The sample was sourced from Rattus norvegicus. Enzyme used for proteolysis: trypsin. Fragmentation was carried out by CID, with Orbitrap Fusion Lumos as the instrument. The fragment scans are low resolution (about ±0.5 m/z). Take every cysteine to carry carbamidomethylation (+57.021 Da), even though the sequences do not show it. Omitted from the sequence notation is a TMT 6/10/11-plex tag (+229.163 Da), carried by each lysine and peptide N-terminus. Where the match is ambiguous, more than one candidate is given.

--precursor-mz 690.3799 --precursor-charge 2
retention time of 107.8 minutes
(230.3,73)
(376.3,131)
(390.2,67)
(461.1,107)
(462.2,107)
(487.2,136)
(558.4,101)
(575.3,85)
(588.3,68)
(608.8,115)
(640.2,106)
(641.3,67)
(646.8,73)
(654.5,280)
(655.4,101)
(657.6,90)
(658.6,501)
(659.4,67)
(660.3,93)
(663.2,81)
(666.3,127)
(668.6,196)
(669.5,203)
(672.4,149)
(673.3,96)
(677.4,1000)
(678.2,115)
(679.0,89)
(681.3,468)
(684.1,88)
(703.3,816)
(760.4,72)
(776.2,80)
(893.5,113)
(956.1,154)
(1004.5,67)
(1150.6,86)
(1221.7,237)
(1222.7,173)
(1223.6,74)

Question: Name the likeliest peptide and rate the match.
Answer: AGETDGPFK
ID confidence: high

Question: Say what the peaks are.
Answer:
- 376.3: y1
- 487.2: b3
- 588.3: b4
- 660.3: y4-NH3
- 677.4: y4
- 678.2: y4 isotope
- 681.3: p-H2O++
- 703.3: b5
- 760.4: b6
- 893.5: y6

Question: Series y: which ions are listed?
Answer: y1, y4 and y6.